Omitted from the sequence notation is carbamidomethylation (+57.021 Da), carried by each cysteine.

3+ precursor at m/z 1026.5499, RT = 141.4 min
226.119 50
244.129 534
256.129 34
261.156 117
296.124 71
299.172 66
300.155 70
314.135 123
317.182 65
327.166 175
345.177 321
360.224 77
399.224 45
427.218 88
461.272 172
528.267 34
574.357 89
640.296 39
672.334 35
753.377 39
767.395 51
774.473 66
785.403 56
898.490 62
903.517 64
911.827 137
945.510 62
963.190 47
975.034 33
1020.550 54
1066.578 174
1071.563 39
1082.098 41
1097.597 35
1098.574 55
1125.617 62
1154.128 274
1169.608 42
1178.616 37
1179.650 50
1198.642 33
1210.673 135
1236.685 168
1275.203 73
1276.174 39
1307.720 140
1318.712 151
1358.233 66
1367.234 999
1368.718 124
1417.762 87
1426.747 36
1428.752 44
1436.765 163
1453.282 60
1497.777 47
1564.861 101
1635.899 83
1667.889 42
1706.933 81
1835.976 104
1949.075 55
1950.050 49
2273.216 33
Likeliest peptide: TAATPSEIGSTLIEAAKEAGIYESLLTVNK (secure)
Modified residues: none | Theoretical neutral mass: 3076.6180 Da | Intensity explained: 80% | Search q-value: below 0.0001 | Residues whose order the peaks leave open: T1-A2, S6-E7, T11-L12, G20-I21, S24-L25, N29-K30
Ion assignments:
226.119  b3-H2O
244.129  b3
261.156  y2
296.124  int. PSE-H2O
300.155  int. EIG
314.135  int. PSE
317.182  a4
327.166  b4-H2O
345.177  b4
360.224  y3
427.218  int. PSEI
461.272  y4
574.357  y5
640.296  b7-H2O
753.377  b8-H2O
774.473  y7
903.517  y8
945.510  y27^3
975.034  y18^2
1020.550  p-H2O^3
1066.578  y9
1082.098  y20^2
1125.617  y21^2
1154.128  y22^2
1210.673  y23^2
1236.685  y11
1307.720  y12
1318.712  y25^2
1358.233  y26-H2O^2
1367.234  y26^2
1417.762  y27^2
1436.765  y13
1453.282  y28^2
1564.861  y14
1635.899  y15
1706.933  y16
1835.976  y17
1949.075  y18

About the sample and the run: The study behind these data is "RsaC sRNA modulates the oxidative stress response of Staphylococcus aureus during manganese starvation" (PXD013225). The sample was sourced from Staphylococcus aureus. Experimental condition: material: cytoplasmic proteins; method: label-free nanoLC-MS/MS. The peptides result from digestion with trypsin.